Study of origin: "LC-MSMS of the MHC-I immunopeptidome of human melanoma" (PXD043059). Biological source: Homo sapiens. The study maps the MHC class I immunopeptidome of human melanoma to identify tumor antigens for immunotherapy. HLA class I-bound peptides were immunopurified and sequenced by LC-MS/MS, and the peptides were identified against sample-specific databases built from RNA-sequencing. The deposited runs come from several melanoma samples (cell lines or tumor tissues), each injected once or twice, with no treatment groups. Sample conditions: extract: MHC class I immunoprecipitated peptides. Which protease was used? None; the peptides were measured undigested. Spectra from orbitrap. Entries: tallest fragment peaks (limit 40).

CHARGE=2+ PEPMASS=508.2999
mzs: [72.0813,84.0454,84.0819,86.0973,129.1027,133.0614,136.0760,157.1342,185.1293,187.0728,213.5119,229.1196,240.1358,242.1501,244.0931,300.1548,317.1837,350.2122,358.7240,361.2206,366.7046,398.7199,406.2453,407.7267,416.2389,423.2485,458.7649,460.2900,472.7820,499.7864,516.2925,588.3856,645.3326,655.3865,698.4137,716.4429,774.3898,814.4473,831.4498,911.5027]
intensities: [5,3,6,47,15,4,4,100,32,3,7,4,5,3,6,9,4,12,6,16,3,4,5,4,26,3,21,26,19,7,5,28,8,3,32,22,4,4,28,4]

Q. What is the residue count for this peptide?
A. Peptide length = 9 residues.

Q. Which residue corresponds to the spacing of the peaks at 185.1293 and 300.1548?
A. Spacing 115.0255 -> aspartate (D), residue mass 115.0269.

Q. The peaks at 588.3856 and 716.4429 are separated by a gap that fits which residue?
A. It works out to 128.0573, which fits glutamine (Q) (residue mass 128.0586).

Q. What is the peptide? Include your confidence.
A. ALDQKVRSV, probability 99%

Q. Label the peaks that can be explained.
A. a2 (157.1342) | immonium L/I (86.0973) | b2 (185.1293) | y5 (588.3856) | y7 2+ (416.2389) | y4 (460.2900) | y6 (716.4429) | y8 2+ (472.7820) | y3 (361.2206) | y6-NH3 2+ (350.2122) | b3 (300.1548) | prec-NH3 2+ (499.7864) | immonium K-NH3 (84.0819) | y6 2+ (358.7240) | int(DQ) (244.0931) | b7 2+ (406.2453) | immonium V (72.0813) | y7-NH3 2+ (407.7267) | int(LD) (229.1196) | y7-NH3 (814.4473) | immonium Q-NH3 (84.0454) | b6 (655.3865)

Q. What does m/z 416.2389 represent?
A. Peak at m/z 416.2389, assigned y7 2+: the last 7 residues (DQKVRSV), charge 2+.